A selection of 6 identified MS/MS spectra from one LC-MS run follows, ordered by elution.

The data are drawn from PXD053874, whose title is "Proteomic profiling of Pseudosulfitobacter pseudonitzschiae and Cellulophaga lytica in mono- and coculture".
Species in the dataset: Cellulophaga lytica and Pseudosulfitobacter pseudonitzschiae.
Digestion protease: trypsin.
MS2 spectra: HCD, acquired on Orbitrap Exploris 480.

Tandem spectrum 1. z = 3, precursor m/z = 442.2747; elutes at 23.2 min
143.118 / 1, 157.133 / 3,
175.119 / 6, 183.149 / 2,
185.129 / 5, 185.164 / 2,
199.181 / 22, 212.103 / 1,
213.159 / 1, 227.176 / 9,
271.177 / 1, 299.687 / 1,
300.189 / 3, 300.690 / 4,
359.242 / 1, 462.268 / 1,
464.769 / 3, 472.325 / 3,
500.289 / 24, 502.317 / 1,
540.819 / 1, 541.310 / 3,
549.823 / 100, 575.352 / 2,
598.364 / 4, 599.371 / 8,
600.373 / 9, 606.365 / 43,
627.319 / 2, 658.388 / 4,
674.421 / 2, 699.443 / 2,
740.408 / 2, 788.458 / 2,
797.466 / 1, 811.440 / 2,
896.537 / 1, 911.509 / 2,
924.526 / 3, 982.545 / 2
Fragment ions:
175.119: y1+
359.242: y3+
472.325: y4+
658.388: y6+
464.769: y8++
500.289: y9++
549.823: y10++
606.365: y11++
227.176: b2+
271.177: y2-NH3+
797.466: y7-NH3+
911.509: y8-NH3+
982.545: y9-NH3+
540.819: y10-H2O++
541.310: y10-NH3++
199.181: a2+
157.133: int. IA-CO
185.129: int. IA
185.164: int. LV-CO
213.159: int. LV
Putative peptide: ILVANRGEIALR
P(correct): 99%
Competing matches: none
Monoisotopic mass: 1323.7987 Da | Share of listed intensity explained: 82% | Backbone bonds with an ion: 8 of 11 | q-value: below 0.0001 | Residues the ladder does not order: N5-R6, G7-E8, A10-L11

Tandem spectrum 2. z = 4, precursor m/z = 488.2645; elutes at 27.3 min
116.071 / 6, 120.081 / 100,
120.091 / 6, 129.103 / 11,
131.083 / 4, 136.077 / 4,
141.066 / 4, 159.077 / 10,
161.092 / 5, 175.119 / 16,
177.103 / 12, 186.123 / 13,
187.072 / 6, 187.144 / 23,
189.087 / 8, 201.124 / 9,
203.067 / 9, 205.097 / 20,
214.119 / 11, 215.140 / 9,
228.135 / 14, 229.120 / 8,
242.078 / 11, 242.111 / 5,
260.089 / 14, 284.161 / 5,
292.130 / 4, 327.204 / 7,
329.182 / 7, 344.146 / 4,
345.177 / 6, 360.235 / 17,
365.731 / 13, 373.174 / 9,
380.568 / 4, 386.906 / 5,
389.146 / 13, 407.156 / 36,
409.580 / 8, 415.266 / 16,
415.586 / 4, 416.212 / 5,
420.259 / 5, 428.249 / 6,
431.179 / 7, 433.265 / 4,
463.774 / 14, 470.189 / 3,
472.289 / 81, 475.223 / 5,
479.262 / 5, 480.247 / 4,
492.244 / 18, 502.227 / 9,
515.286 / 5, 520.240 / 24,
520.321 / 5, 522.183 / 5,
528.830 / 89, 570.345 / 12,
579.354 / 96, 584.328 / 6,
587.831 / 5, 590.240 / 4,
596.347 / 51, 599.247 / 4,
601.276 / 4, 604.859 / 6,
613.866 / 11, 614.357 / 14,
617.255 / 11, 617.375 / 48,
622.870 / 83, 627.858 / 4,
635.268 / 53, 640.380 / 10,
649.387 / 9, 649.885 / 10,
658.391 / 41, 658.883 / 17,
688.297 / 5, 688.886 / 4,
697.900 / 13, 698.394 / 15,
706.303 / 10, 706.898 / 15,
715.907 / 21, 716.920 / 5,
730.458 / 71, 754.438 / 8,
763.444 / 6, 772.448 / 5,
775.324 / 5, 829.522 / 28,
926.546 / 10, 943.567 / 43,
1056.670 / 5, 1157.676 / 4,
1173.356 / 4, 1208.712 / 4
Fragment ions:
175.119: y1+
360.235: y3+
617.375: y5+
730.458: y6+
365.731: y6++
829.522: y7+
415.266: y7++
943.567: y8+
472.289: y8++
528.830: y9++
579.354: y10++
622.870: y11++
415.586: y11+++
658.391: y12++
715.907: y13++
772.448: y14++
205.097: b2+
292.130: b3+
407.156: b4+
520.240: b5+
635.268: b6+
706.303: b7+
926.546: y8-NH3+
463.774: y8-NH3++
520.321: y9-NH3++
570.345: y10-H2O++
613.866: y11-H2O++
614.357: y11-NH3++
649.387: y12-H2O++
649.885: y12-NH3++
706.898: y13-H2O++
763.444: y14-H2O++
389.146: b4-H2O+
502.227: b5-H2O+
617.255: b6-H2O+
688.297: b7-H2O+
775.324: b8-H2O+
177.103: a2+
492.244: a5+
131.083: int. AS-CO
141.066: int. AS-H2O
159.077: int. AS
161.092: int. ST-CO
186.123: int. KG
187.072: int. DA
187.144: int. TL-CO
189.087: int. ST
201.124: int. DL-CO
203.067: int. SD
214.119: int. NV
215.140: int. TL
228.135: int. LN
229.120: int. DL
242.078: int. GSD-H2O
260.089: int. GSD
327.204: int. LNV
329.182: int. TLN
344.146: int. DLD
373.174: int. GSDL
416.212: int. STLN
428.249: int. TLNV
431.179: int. SDLD
120.081: imm. F
Putative peptide: FGSDLDASTLNVIEKGKR
P(correct): 99%
Competing matches: none
Monoisotopic mass: 1949.0218 Da | Share of listed intensity explained: 83% | Backbone bonds with an ion: 14 of 17 | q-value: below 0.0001 | Residues the ladder does not order: F1-G2, E14-K15, G16-K17

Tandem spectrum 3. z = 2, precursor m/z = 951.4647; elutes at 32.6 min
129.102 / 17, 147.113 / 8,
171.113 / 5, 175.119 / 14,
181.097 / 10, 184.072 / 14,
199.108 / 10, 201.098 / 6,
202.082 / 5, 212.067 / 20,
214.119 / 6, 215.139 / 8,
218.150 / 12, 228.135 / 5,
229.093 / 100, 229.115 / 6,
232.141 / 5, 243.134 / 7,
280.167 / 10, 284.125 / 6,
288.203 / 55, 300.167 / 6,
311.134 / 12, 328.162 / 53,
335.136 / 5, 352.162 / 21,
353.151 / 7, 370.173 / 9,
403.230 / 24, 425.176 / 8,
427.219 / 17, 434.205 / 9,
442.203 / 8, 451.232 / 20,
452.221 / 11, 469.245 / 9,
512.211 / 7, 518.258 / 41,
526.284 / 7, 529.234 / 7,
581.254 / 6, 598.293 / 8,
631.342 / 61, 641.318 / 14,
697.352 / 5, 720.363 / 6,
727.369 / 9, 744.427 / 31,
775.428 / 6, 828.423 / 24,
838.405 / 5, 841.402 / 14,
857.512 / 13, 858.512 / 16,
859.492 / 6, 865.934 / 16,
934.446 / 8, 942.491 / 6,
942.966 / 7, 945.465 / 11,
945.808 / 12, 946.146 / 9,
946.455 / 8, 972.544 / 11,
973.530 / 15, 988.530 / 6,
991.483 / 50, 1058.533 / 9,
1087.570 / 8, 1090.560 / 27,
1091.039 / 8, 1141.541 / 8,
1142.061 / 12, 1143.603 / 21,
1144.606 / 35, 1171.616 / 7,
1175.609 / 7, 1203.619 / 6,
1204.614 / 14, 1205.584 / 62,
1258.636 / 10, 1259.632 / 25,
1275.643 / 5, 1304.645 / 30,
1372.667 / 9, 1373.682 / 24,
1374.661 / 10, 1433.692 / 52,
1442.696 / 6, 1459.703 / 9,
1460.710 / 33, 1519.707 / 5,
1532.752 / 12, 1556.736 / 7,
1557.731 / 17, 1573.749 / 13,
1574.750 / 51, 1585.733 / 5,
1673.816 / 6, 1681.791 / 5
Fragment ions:
175.119: y1+
232.141: y2+
991.483: y9+
1090.560: y10+
1205.584: y11+
1304.645: y12+
1433.692: y13+
1532.752: y14+
865.934: y16++
370.173: b4+
469.245: b5+
598.293: b6+
697.352: b7+
352.162: b4-H2O+
353.151: b4-NH3+
451.232: b5-H2O+
452.221: b5-NH3+
581.254: b6-NH3+
942.966: precursor-NH3++
427.219: int. PTVE
526.284: int. PTVEV
641.318: int. PTVEVD
Putative peptide: GNPTVEVDVILEDGTMGR
P(correct): 90%
Competing matches: none
Monoisotopic mass: 1900.9200 Da | Share of listed intensity explained: 26% | Backbone bonds with an ion: 9 of 17 | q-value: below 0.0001 | Residues the ladder does not order: G1-N2, P3-T4, I10-M16
Probably mixed in: NNVNSNDGNDLIIDDLR [z=2] - b2+ 229.093, y2+ 288.203, b3+ 328.162, y3+ 403.230, b4+ 442.203, y4+ 518.258, b5+ 529.234, y5+ 631.342, y6+ 744.427, y7+ 857.512, y10+ 1143.603, y11+ 1258.636, y12+ 1372.667, y13+ 1459.703, y14+ 1573.749

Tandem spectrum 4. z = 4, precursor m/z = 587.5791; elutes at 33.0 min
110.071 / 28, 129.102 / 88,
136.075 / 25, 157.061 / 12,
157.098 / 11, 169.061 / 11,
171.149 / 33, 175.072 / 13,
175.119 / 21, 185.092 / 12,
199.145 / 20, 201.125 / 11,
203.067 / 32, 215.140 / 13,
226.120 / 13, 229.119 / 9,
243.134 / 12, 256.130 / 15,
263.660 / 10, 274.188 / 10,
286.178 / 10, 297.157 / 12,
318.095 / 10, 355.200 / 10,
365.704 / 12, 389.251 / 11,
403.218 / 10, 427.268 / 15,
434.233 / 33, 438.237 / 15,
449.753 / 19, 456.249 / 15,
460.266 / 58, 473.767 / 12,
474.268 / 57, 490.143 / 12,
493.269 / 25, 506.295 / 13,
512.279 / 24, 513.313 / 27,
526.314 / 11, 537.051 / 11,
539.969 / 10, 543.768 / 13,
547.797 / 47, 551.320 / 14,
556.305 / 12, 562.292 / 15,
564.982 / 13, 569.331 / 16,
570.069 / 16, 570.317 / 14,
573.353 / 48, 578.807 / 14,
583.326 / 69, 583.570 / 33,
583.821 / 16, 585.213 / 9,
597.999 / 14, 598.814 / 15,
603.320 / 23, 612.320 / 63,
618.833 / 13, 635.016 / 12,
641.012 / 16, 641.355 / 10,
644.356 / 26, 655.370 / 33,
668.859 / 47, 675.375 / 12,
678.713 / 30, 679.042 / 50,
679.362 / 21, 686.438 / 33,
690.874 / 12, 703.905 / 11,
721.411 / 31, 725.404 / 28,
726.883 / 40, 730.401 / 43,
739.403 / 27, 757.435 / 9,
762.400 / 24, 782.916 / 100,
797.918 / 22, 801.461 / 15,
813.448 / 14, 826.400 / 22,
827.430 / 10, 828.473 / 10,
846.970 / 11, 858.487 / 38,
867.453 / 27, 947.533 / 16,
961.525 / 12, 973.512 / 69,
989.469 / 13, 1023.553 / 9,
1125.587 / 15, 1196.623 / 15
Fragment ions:
175.119: y1+
389.251: y3+
526.314: y4+
263.660: y4++
583.326: y5+
730.401: y6+
365.704: y6++
867.453: y7+
434.233: y7++
1023.553: y9+
512.279: y9++
547.797: y10++
612.320: y11++
668.859: y12++
725.404: y13++
782.916: y14++
846.970: y15++
564.982: y15+++
597.999: y16+++
641.012: y17+++
678.713: y18+++
721.411: y19+++
427.268: b4+
556.305: b5+
655.370: b6+
449.753: b8++
506.295: b9++
539.969: b15+++
603.320: y11-H2O++
169.061: b2-NH3+
297.157: b3-NH3+
110.071: imm. H
679.042: y18+++ iso1
Putative peptide: ANKIEVKDLLEAGVHFGHLTR
P(correct): 99%
Competing matches: none
Monoisotopic mass: 2346.2808 Da | Share of listed intensity explained: 40% | Backbone bonds with an ion: 17 of 20 | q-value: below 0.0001 | Residues the ladder does not order: A1-N2, G13-V14, L19-T20

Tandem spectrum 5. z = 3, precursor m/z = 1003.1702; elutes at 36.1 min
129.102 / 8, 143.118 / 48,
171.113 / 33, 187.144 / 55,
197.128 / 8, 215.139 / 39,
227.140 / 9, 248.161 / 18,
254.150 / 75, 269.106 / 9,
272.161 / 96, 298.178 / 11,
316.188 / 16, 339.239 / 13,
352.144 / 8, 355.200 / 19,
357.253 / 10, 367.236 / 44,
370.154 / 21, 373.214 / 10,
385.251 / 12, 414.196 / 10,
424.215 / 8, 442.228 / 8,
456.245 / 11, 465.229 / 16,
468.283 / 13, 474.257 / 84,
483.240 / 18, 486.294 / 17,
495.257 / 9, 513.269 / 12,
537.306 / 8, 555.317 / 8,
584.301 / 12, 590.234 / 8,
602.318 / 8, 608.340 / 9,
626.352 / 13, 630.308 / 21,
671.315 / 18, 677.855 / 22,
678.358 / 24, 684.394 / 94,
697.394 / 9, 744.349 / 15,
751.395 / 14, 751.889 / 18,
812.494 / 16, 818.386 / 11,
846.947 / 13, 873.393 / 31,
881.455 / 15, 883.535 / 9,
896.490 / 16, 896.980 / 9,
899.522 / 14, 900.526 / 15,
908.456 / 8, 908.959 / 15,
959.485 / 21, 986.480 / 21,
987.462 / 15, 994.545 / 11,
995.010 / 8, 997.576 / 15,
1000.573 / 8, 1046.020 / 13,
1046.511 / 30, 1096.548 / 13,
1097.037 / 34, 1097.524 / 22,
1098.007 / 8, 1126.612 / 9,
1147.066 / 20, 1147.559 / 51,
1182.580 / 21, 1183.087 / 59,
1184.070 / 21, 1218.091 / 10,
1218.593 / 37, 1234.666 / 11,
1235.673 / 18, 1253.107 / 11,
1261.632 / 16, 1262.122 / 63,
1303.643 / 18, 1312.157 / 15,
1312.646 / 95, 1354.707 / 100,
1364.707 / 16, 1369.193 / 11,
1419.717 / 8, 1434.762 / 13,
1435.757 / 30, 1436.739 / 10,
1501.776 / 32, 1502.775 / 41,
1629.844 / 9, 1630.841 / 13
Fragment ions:
248.161: y2+
474.257: y4+
684.394: y6+
812.494: y7+
883.535: y8+
997.576: y9+
1126.612: y10+
1354.707: y12+
677.855: y12++
1501.776: y13+
751.395: y13++
1629.844: y14+
908.456: y15++
1046.020: y17++
1096.548: y18++
1147.066: y19++
1182.580: y20++
1218.091: y21++
171.113: b2+
272.161: b3+
385.251: b4+
486.294: b5+
129.102: y1-H2O+
456.245: y4-H2O+
1253.107: y22-NH3++
1303.643: y23-NH3++
254.150: b3-H2O+
367.236: b4-H2O+
468.283: b5-H2O+
555.317: b6-H2O+
626.352: b7-H2O+
697.394: b8-H2O+
143.118: a2+
357.253: a4+
187.144: int. IT-CO
197.128: int. IT-H2O
215.139: int. IT
298.178: int. TIT-H2O
316.188: int. TIT
339.239: int. KPL
678.358: y12++ iso1
908.959: y15++ iso1
1147.559: y19++ iso1
1502.775: y13+ iso1
1630.841: y14+ iso1
Putative peptide: GITITSAATTC[+71.0371]TWQFPMENAKPLPETK
P(correct): 90%
Competing matches: none

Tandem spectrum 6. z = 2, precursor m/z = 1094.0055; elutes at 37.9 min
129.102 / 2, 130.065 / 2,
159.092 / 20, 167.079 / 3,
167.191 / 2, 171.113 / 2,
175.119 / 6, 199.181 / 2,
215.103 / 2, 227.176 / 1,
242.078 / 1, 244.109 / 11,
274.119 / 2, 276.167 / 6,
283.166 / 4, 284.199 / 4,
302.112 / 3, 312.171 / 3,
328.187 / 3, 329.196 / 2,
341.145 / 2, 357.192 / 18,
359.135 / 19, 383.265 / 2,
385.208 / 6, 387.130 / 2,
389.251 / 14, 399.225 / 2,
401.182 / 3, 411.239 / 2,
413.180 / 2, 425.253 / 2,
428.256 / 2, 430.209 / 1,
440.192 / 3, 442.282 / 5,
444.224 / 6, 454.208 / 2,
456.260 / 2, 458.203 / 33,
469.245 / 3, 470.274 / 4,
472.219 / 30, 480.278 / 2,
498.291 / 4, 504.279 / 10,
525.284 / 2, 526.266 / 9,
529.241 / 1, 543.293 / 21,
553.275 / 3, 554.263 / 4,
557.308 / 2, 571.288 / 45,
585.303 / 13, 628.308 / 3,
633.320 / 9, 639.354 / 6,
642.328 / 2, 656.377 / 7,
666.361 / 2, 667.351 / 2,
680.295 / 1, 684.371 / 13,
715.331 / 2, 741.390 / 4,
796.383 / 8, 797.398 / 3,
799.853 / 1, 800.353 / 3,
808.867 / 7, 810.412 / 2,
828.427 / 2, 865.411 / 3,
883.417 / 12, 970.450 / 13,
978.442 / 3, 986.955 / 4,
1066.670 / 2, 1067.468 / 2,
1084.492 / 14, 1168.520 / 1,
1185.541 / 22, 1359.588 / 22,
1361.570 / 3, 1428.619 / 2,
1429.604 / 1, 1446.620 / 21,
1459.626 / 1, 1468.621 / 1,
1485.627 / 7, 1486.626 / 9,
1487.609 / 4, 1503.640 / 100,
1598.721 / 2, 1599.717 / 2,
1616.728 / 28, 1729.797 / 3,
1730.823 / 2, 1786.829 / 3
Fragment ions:
175.119: y1+
276.167: y2+
389.251: y3+
504.279: y4+
633.320: y5+
796.383: y6+
883.417: y7+
970.450: y8+
1084.492: y9+
1185.541: y10+
1359.588: y11+
680.295: y11++
1446.620: y12+
1503.640: y13+
1616.728: y14+
808.867: y14++
1729.797: y15+
865.411: y15++
1786.829: y16+
986.955: y17++
215.103: b2+
401.182: b3+
458.203: b4+
571.288: b5+
684.371: b6+
741.390: b7+
828.427: b8+
1067.468: y9-NH3+
1168.520: y10-NH3+
1428.619: y12-H2O+
1429.604: y12-NH3+
1485.627: y13-H2O+
1598.721: y14-H2O+
799.853: y14-H2O++
800.353: y14-NH3++
978.442: y17-NH3++
440.192: b4-H2O+
553.275: b5-H2O+
666.361: b6-H2O+
810.412: b8-H2O+
430.209: a4+
543.293: a5+
656.377: a6+
171.113: int. GL
199.181: int. LI-CO
227.176: int. LI
244.109: int. WG
274.119: int. DW-CO
284.199: int. GLI
302.112: int. DW
357.192: int. WGL
359.135: int. DWG
470.274: int. WGLI
472.219: int. DWGL
159.092: imm. W
1486.626: y13-H2O+ iso1
1599.717: y14-H2O+ iso1
Putative peptide: VDWGLIGSC[+71.0371]TNSSYEDLTR
P(correct): 90%
Competing matches: none